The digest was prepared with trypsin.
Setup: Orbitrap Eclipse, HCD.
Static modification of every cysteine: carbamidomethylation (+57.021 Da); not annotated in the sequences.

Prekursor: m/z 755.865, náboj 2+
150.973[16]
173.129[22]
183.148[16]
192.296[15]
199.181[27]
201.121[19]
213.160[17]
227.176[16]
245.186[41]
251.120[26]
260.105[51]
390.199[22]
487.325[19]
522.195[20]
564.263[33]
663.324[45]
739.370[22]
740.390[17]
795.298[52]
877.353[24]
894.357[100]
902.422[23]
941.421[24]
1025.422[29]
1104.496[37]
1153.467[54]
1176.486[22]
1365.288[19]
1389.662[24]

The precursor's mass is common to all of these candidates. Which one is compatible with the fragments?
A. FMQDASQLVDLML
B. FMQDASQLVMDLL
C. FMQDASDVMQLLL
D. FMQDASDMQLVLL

Choice C (FMQDASDVMQLLL). Ion matches (b and y): 1 for A, 2 for B, 6 for C and 3 for D.

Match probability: 0.99
Ions assigned: 227.176: y2-H2O, 245.186: y2, 251.120: a2, 260.105: internal-MQ, 522.195: b4, 795.298: b7, 877.353: b8-NH3, 894.357: b8, 1025.422: b9, 1153.467: b10